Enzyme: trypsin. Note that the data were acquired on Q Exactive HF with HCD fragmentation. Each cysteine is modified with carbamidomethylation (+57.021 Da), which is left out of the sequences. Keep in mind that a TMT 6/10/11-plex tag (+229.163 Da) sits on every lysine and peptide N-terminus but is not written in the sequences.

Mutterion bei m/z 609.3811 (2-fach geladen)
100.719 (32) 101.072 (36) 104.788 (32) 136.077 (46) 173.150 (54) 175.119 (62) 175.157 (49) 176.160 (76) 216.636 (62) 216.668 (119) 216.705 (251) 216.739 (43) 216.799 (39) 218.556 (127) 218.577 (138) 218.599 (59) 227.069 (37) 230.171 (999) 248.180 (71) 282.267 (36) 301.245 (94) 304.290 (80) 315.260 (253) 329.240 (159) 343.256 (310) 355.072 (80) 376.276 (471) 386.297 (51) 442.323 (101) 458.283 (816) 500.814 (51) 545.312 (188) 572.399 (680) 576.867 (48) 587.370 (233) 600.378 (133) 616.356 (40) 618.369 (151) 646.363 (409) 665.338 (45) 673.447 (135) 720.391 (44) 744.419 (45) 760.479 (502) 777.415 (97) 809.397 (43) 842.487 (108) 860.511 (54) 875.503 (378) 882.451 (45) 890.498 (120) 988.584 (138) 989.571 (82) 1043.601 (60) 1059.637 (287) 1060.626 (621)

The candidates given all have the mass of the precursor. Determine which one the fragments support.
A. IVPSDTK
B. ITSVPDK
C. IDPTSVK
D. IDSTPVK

It's D: IDSTPVK. How many b and y ions match? 5 for A, 4 for B, 6 for C and 10 for D.

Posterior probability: 98%
Fragment matches: y1 376.276; y3 572.399; y4 673.447; y5 760.479; y6 875.503; b1 343.256; b2 458.283; b3 545.312; b4 646.363; b6 842.487; a1 315.260; a4 618.369; parent-H2O++ 600.378; cleaved tag 230.171